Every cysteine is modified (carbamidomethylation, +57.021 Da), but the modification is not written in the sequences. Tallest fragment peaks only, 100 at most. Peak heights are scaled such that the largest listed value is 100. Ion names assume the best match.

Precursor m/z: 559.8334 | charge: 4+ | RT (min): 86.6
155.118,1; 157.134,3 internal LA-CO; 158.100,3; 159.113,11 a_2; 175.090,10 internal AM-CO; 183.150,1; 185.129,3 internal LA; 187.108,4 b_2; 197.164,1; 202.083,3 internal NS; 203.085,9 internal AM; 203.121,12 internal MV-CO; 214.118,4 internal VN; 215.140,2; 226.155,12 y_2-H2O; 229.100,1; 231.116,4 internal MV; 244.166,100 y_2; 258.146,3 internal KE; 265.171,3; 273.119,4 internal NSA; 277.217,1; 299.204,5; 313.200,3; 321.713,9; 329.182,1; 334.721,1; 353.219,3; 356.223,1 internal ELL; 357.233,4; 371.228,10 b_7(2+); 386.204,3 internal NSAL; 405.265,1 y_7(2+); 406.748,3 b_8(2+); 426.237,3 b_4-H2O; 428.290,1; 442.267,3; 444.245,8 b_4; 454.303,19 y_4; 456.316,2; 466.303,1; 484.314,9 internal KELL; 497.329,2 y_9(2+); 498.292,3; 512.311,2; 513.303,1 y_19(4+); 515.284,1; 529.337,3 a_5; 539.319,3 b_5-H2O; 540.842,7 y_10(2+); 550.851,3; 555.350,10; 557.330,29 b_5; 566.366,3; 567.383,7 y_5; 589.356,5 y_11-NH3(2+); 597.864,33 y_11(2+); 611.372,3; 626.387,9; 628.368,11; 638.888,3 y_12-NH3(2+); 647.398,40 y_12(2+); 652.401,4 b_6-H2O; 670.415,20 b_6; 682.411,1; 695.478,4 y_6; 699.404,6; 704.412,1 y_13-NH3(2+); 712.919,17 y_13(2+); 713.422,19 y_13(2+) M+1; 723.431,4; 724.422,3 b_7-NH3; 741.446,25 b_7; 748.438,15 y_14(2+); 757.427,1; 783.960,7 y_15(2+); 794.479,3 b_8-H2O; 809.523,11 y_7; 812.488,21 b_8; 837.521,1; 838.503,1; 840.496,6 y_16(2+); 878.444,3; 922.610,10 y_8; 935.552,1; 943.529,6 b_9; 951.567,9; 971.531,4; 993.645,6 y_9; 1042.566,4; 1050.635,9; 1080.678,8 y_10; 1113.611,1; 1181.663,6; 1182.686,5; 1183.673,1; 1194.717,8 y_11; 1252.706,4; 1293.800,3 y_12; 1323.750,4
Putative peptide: SVKELLAAMVNSALNKLPIPK
Assignment confidence: 0.99
Alternative assignments: nothing close
Molecular formula: C101H178N26O28S | Monoisotopic mass: 2235.3025 Da | Mass error: +0.9 ppm | Share of listed intensity explained: 78% | Cleavages seen: 16 of 20 | Protein: Glycine--tRNA ligase beta subunit (glyS, Q7MB99) | Organism: Photorhabdus laumondii

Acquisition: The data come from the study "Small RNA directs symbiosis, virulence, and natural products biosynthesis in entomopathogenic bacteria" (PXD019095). Taxon: Photorhabdus laumondii. Proteolytic enzyme: trypsin. The instrument used was Q Exactive.